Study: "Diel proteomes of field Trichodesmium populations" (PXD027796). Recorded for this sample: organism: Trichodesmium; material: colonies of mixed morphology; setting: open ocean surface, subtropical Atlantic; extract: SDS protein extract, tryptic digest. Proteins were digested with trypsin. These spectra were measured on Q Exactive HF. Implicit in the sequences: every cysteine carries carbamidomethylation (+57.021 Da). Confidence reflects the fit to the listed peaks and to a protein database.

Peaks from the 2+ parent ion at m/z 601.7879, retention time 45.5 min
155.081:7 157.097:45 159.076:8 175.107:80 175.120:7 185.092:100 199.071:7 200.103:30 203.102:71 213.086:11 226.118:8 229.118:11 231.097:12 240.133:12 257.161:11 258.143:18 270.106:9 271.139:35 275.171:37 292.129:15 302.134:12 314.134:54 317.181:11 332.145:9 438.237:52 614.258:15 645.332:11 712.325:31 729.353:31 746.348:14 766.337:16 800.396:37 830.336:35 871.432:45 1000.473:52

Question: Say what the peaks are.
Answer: y_2 at 275.171; y_3 at 438.237; y_5 at 729.353; y_6 at 800.396; y_7 at 871.432; y_8 at 1000.473; b_2 at 203.102; b_3 at 332.145; y_2-H2O at 257.161; y_2-NH3 at 258.143; y_5-NH3 at 712.325; b_2-H2O at 185.092; b_3-H2O at 314.134; a_2 at 175.107; int AQ at 200.103; int TE-H2O at 213.086; int TE at 231.097; int AAQ at 271.139; int QY at 292.129; int TEA at 302.134

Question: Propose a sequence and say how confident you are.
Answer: TTEAAQYYQK
How sure: very strong

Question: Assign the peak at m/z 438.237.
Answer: That's y_3 at m/z 438.237, in other words the last 3 residues (YQK), charge 1+.

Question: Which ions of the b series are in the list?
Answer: b2 and b3.

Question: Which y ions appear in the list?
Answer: y2, y3, y5, y6, y7 and y8.

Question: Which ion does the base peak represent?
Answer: Identity of m/z 185.092: b_2-H2O - the first 2 residues (TT), charge 1+ after loss of water.